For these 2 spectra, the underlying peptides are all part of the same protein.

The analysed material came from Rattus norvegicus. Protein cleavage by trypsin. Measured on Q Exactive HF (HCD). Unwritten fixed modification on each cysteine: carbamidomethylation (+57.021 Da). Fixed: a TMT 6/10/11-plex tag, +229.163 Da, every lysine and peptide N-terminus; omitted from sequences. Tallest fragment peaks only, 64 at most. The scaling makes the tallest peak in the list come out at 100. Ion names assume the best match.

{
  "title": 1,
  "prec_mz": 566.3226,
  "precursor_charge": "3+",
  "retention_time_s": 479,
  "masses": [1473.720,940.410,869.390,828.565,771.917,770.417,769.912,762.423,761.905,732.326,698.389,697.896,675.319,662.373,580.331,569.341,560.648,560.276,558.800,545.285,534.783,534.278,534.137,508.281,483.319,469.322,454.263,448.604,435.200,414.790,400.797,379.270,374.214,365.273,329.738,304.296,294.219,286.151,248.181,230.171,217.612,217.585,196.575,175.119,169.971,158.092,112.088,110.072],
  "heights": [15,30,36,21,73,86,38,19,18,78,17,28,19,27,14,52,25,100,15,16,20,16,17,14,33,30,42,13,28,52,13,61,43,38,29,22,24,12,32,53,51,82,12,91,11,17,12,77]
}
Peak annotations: 175.119 y1 +R | 374.214 y3 +AQ | 560.276 y5 +GE | 732.326 y7 +GD | 869.390 y8 +H | 435.200 y8++ | 940.410 y9 +A | 294.219 b1++ +K | 329.738 b2++ +A | 379.270 b3++ +V | 828.565 b4 +A | 414.790 b4++ | 483.319 b5++ +H | 569.341 b7++ +GD | 662.373 b9++ +GE | 697.896 b10++ +A | 158.092 y1-NH3 | 286.151 y2-NH3 | 560.648 parent-NH3+++ | 110.072 Imm-H | 112.088 Imm-R-NH3 | 230.171 tag ion
Ranked matches:
- KAVAHGDGEAQR 0.99

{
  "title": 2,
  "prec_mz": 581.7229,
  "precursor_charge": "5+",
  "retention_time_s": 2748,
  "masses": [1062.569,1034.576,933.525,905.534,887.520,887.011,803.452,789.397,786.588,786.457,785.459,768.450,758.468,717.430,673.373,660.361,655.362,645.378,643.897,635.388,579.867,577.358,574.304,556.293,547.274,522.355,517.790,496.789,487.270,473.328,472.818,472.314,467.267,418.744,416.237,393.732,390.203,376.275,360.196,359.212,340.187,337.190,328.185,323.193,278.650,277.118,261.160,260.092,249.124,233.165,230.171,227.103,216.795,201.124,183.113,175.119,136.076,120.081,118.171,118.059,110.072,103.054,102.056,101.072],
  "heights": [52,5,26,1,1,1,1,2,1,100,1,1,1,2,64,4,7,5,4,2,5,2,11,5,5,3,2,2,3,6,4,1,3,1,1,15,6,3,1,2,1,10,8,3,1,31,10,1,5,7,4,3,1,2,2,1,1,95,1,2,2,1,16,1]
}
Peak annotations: 376.275 y1 +K | 473.328 y2 +P | 472.818 y4++ +NK | 522.355 y5++ +V | 579.867 y6++ +D | 643.897 y7++ +Q | 717.430 y8++ +F | 887.011 y11++ +PEL | 416.237 b2 +DA | 547.274 b3 +M | 660.361 b4 +L | 789.397 b5 +E | 635.388 y7-NH3++ | 340.187 internal PEL | 390.203 internal ELF | 101.072 Imm-Q | 102.056 Imm-E | 120.081 Imm-F | 230.171 tag ion | 887.520 y11++ isotope
Ranked matches:
- DAMLENQTPELFQDVNKPK 0.99

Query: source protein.
Fatty acid synthase (Fasn, P12785).